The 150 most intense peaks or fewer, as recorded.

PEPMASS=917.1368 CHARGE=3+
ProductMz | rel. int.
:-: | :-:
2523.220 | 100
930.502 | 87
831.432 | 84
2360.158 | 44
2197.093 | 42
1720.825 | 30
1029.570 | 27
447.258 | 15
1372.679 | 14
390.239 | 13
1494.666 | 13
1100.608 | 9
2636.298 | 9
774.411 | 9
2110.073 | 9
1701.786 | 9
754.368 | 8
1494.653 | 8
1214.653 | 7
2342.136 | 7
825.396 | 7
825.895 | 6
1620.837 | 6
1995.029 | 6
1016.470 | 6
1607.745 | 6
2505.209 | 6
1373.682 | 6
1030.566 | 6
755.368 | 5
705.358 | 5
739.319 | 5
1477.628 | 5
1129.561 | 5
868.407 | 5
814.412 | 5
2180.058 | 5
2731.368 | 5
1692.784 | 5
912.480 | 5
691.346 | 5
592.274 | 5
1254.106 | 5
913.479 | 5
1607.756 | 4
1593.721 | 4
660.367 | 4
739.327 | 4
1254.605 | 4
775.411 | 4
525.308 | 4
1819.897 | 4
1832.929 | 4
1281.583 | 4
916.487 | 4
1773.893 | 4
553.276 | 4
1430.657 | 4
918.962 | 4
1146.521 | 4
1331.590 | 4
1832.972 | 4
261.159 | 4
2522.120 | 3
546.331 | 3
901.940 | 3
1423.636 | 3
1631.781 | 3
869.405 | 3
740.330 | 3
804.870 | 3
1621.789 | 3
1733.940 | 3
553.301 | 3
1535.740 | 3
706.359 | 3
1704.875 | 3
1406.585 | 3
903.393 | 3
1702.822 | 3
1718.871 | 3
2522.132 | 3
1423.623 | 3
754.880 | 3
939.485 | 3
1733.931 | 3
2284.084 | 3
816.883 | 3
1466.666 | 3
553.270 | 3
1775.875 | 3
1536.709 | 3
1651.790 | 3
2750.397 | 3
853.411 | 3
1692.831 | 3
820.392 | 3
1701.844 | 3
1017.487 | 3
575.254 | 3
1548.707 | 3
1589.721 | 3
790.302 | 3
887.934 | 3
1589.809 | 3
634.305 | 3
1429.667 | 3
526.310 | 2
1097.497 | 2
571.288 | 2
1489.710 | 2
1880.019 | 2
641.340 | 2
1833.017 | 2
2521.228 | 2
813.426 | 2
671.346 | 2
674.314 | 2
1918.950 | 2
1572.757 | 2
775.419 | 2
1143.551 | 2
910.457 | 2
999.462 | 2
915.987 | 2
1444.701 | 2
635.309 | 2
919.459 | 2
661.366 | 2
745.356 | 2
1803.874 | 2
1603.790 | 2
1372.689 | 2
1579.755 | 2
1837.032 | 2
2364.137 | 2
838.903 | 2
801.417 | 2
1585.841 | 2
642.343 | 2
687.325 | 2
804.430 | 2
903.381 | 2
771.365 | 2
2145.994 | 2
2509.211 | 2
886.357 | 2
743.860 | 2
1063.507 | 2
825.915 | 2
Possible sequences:
* IIYYSDNFLKDYNAVVGNNVSVNK [confident]
Modifications: none; Formula: C125H189N31O39; Cleavages seen: 19 of 23; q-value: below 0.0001; Organism: Chryseobacterium nematophagum; Residues whose order the peaks leave open: N7-F8, K10-D11, S21-V22, N23-K24
Assigned peaks:
y2	261.16
b3	390.24
y4	447.26
a4	525.31
a4 M+1	526.31
y5	546.33
b4	553.30
y6	660.37
y6 M+1	661.37
y7	774.41
y7 M+1	775.41
y7 M+1	775.42
y8-H2O	813.43
y8-NH3	814.41
b13-NH3++	816.88
b13++	825.40
b13++ M+1	825.90
y8	831.43
b15-NH3++	901.94
b15++	910.46
y9	930.50
b8	1016.47
y10	1029.57
y10 M+1	1030.57
y11	1100.61
b9	1129.56
b20-NH3++	1143.55
y12	1214.65
b11	1372.68
b11 M+1	1373.68
b12	1535.74
y15	1620.84
b13-H2O	1631.78
a14	1692.83
b14-H2O	1702.82
b14	1720.83
y16	1733.93
b15	1819.90
b16	1918.95
y18	1995.03
y19	2110.07
y20-NH3	2180.06
y20	2197.09
y21-H2O	2342.14
y21	2360.16
y22-H2O	2505.21
y22	2523.22
y23	2636.30

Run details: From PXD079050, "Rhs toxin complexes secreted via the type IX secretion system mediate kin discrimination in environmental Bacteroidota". Sampled organism(s): Chryseobacterium nematophagum. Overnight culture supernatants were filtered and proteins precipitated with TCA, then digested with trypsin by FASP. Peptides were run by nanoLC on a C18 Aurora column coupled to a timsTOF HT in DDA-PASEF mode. The protease used was trypsin. Which instrument? timsTOF HT.